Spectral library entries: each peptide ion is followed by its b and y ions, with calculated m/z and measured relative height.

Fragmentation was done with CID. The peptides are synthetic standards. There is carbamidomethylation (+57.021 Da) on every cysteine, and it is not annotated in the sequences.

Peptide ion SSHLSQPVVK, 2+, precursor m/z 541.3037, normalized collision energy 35
246.181	5	y2
312.130	14	b3
425.214	16	b4
442.302	11	y4
454.272	100	y8^2
497.788	7	y9^2
512.246	5	b5
570.361	4	y5
640.305	7	b6
657.393	45	y6
770.477	26	y7
836.426	5	b8
907.536	2	y8
935.495	8	b9

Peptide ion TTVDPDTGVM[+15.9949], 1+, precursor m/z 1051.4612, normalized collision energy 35
417.198	3	b4
423.191	9	y4
629.278	5	b6
635.271	100	y6
730.325	24	b7
750.297	41	y7
787.347	14	b8
849.366	11	y8
886.415	91	b9
950.414	1	y9

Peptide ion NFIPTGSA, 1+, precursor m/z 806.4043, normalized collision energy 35
375.203	4	b3
432.209	100	y5
545.293	8	y6
573.303	1	b5
630.325	4	b6
717.357	10	b7

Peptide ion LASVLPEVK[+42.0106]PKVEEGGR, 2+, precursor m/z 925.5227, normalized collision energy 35
289.162	2	y3
371.229	5	b4
418.204	5	y4
484.313	4	b5
521.288	3	y9^2
538.821	1	b10^2
547.247	3	y5
570.822	5	y10^2
646.315	3	y6
652.403	1	b12^2
683.870	69	y12^2
710.408	3	b7
716.924	2	b13^2
740.412	22	y13^2
774.410	3	y7
781.445	2	b14^2
789.946	4	y14^2
809.477	1	b8
833.462	12	y15^2
838.467	2	b16^2
868.981	28	y16^2
871.463	49	y8
979.582	5	b9
1041.569	18	y9
1076.635	2	b10
1140.637	10	y10
1204.730	2	b11
1269.680	5	y11
1303.798	2	b12
1366.733	100	y12
1432.841	6	b13
1479.817	6	y13
1561.884	5	b14
1675.927	2	b16

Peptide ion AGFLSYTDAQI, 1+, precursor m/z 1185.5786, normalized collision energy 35
476.250	1	b5
547.272	3	y5
639.314	5	b6
710.336	6	y6
740.361	5	b7
797.368	5	y7
855.388	19	b8
910.452	3	y8
926.425	40	b9
1054.484	100	b10
1057.520	2	y9

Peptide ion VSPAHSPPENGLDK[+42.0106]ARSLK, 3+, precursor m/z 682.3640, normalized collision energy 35
284.160	5	b3
347.229	3	y3
355.198	5	b4
372.740	7	y6^2
430.253	10	y7^2
451.722	2	b9^2
492.257	15	b5
503.330	8	y4
515.306	7	y9^2
537.254	5	b11^2
572.328	17	y10^2
574.367	8	y5
579.289	17	b6
636.849	14	y11^2
651.310	14	b13^2
676.341	34	b7
733.902	100	y13^2
736.362	2	b14^2
744.473	7	y6
773.394	5	b8
777.418	53	y14^2
845.947	42	y15^2
849.932	3	b16^2
859.500	12	y7
881.466	31	y16^2
893.448	5	b17^2
902.437	10	b9
929.992	29	y17^2
949.990	15	b18^2
972.584	3	y8
973.508	3	y18^2
1016.480	2	b10
1029.605	2	y9
1073.501	3	b11
1301.612	3	b13

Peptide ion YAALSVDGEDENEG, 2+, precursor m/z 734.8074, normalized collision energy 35
235.108	14	b2
306.145	29	b3
319.125	17	y3
419.229	49	b4
448.167	9	y4
506.261	29	b5
563.194	77	y5
605.329	71	b6
692.237	11	y6
720.356	74	b7
749.258	14	y7
777.378	3	b8
864.285	89	y8
906.420	100	b9
963.354	14	y9
1021.447	23	b10
1050.386	74	y10
1150.490	49	b11
1163.470	17	y11
1264.533	29	b12

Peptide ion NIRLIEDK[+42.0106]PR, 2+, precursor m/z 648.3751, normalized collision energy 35
272.172	4	y2
384.235	5	b3
442.277	86	y3
497.319	2	b4
512.793	1	b8^2
534.812	2	y8^2
557.304	20	y4
561.319	1	b9^2
591.354	4	y9^2
610.404	6	b5
686.347	6	y5
739.446	17	b6
799.431	7	y6
854.473	100	b7
912.515	13	y7
1024.579	11	b8
1121.631	2	b9